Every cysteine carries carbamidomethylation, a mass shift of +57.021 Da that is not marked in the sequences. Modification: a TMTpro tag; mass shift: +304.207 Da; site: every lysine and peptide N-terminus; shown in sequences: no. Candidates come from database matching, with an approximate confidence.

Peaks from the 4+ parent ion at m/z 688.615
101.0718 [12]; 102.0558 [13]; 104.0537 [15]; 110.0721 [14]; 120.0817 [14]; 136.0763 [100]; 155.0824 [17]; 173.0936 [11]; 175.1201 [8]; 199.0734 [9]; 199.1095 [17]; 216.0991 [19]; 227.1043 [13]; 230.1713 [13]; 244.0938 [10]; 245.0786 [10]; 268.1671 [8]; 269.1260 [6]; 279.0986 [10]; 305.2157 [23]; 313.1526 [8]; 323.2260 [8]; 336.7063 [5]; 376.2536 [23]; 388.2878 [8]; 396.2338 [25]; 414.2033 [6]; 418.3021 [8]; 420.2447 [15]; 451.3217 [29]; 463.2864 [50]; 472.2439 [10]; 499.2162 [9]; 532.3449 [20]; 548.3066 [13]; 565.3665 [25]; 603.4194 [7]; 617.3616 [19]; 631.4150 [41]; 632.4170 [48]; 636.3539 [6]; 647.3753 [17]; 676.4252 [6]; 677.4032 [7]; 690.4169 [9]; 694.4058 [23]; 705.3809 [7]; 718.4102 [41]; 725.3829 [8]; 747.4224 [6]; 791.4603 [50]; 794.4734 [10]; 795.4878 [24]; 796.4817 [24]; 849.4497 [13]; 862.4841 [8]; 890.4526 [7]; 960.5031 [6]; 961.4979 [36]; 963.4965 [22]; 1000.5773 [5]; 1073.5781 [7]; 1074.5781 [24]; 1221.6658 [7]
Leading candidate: ASPGTQDLPGIQTGMMAPENK [confident, 99%]
Mods: only the fixed ones; Elemental formula: C105[13C]14H197N27[15N]4O38S2; Calculated monoisotopic mass: 2750.4228 Da; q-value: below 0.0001; Protein match: Centrosomal protein of 170 kDa (Cep170, Q6A065); Position in protein: 311-331; Species: Mus musculus; Residues the ladder does not order: P3-G4, Q6-D7, P9-A17
Identified fragments: y1 = 451.3217 | y2 = 565.3665 | y3 = 694.4058 | y4 = 791.4603 | y4^2+ = 396.2338 | b1 = 376.2536 | b2 = 463.2864 | b4 = 617.3616 | b5 = 718.4102 | b7 = 961.4979 | b8 = 1074.5781 | a3 = 532.3449 | a5 = 690.4169 | internal LPG = 268.1671 | internal PGTQD = 499.2162 | Imm-Q = 101.0718 | Imm-E = 102.0558 | Imm-M = 104.0537 | cleaved tag = 305.2157

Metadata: Material from Mus musculus was analysed. Experimental condition: material: medial prefrontal cortex. The proteins had been digested by trypsin. For these measurements the instrument was Orbitrap Fusion Lumos.